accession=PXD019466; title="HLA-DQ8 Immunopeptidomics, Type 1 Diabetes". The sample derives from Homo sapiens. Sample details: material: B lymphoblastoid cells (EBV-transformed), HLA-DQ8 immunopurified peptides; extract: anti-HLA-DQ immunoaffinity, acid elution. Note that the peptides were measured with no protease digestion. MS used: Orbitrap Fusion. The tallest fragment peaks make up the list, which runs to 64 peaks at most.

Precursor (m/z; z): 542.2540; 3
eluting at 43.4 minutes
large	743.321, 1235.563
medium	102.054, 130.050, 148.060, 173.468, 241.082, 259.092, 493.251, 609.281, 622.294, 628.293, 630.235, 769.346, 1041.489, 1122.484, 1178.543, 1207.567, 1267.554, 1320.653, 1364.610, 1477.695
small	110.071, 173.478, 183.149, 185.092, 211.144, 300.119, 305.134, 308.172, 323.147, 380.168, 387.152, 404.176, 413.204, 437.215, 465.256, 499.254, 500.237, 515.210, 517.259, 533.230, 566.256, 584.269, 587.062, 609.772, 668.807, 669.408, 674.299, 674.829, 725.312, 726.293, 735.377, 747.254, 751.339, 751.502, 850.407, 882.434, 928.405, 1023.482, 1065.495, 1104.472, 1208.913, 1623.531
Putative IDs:
1. LPSDSQDLGQHGLEE (0.98)
Mods: none
Calculated monoisotopic mass: 1623.7376 Da
Error: +1.6 ppm
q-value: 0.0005
Residues whose order the peaks leave open: L1-P2, S3-D4, G9-Q10
Fragment annotation: 743.321 -> b7 | 1235.563 -> b12 | 148.060 -> y1 | 769.346 -> y7 | 1207.567 -> a12 | 630.235 -> internal PSDSQD | 259.092 -> y2-H2O | 130.050 -> y1-H2O | 1477.695 -> b14 | 609.281 -> b12-H2O²⁺ | 1178.543 -> b11 | 102.054 -> immonium E | 628.293 -> b6 | 1041.489 -> b10 | 110.071 -> immonium H | 751.339 -> y7-H2O | 584.269 -> y5 | 437.215 -> internal HGLE | 674.829 -> b13²⁺ | 183.149 -> a2 | 413.204 -> b4 | 500.237 -> b5 | 300.119 -> internal PSD | 211.144 -> b2 | 609.772 -> b12-NH3²⁺ | 323.147 -> internal GQH | 185.092 -> internal PS | 380.168 -> internal GQHG | 726.293 -> b7-NH3 | 882.434 -> y8 | 515.210 -> internal PSDSQ | 1023.482 -> b10-H2O | 308.172 -> internal HGL | 725.312 -> b7-H2O | 566.256 -> y5-H2O | 387.152 -> internal PSDS